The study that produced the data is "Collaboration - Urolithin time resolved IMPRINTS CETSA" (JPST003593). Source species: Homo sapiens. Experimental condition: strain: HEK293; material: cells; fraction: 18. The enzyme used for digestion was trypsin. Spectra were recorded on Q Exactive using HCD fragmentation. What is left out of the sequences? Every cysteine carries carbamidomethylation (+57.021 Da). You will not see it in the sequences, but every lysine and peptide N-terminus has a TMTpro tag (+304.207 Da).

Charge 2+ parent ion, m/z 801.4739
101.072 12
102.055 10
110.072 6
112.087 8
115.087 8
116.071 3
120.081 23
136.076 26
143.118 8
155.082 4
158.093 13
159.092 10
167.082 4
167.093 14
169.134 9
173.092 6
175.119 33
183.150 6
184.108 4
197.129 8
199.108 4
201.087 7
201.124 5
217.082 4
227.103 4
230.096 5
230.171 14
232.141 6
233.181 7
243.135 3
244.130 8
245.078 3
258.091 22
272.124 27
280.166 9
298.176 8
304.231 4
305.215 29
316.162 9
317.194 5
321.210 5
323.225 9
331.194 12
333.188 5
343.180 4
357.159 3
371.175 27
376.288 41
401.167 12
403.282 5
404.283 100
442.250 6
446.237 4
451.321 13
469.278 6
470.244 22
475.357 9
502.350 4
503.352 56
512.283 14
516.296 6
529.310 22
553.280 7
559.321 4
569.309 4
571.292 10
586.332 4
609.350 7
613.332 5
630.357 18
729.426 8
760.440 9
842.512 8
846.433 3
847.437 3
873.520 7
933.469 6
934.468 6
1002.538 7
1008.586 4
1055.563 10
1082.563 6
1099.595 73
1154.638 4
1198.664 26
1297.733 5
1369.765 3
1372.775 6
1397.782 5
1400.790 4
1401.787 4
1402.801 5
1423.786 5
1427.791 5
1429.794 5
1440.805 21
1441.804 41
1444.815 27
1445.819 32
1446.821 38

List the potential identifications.
* VVPCLVTPVTGR: 0.99

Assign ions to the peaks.
  112.09 Imm-R-NH3
  158.09 y1-NH3
  175.12 y1
  232.14 y2
  280.17 internal-VTP-H2O
  298.18 internal-VTP
  305.22 whole tag
  316.16 y3-NH3
  333.19 y3
  357.16 internal-VPC
  371.18 internal-PCL
  376.29 a1
  404.28 b1
  470.24 internal-VPCL
  475.36 a2
  503.35 b2
  512.28 y5-NH3
  529.31 y5
  571.29 internal-PCLVT
  613.33 y6-NH3
  630.36 y6
  729.43 y7
  760.44 b4
  842.51 y8
  873.52 b5
  1002.54 y9
  1082.56 y10-NH3
  1099.60 y10
  1198.66 y11

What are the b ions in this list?
b1, b2, b4 and b5.

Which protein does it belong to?
Filamin-B (FLNB, O75369), residues 988 to 999.

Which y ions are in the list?
y1, y2, y3, y5, y6, y7, y8, y9, y10 and y11.

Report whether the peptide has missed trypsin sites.
None present.